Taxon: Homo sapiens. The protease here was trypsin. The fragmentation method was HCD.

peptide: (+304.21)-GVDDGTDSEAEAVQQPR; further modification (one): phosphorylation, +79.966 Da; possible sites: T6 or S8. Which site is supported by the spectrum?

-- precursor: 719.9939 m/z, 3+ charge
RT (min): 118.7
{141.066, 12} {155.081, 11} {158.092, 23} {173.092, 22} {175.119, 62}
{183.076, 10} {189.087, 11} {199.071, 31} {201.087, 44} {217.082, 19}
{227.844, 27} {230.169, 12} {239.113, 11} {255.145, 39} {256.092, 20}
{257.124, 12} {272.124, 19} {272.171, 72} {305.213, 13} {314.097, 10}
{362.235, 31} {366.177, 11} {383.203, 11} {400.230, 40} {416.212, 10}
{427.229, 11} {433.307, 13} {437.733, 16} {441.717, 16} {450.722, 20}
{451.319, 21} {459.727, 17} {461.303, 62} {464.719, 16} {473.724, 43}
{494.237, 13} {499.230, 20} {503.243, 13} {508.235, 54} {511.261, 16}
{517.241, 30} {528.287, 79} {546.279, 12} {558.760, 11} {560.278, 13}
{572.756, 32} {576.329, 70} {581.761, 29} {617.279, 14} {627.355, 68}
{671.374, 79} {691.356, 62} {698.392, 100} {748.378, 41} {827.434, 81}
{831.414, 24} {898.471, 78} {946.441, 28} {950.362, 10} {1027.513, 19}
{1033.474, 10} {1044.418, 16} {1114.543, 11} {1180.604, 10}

T6 bears the modification, and the peptide is (+304.21)-GVDDGT(+79.97)DSEAEAVQQPR. Agreement with b7 at 1044.418 and y10 at 1114.543 is found for T6 but not for S8.

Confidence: 99%
Annotation: {"158.092": "y1-NH3", "173.092": "internal EA-CO", "175.119": "y1", "183.076": "internal EA-H2O", "189.087": "internal SE-CO", "199.071": "internal SE-H2O", "201.087": "internal EA", "217.082": "internal SE", "255.145": "y2-NH3", "257.124": "internal QQ", "272.124": "internal AEA", "272.171": "y2", "305.213": "tag ion", "362.235": "b1", "383.203": "y3-NH3", "400.230": "y3", "427.229": "internal AVQQ", "433.307": "a2", "461.303": "b2", "511.261": "y4-NH3", "528.287": "y4", "576.329": "b3", "627.355": "y5", "691.356": "b4", "698.392": "y6", "748.378": "b5", "827.434": "y7", "831.414": "b6-H3PO4", "898.471": "y8", "946.441": "b7-H3PO4", "1027.513": "y9", "1033.474": "b8-H3PO4", "1044.418": "b7", "1114.543": "y10"}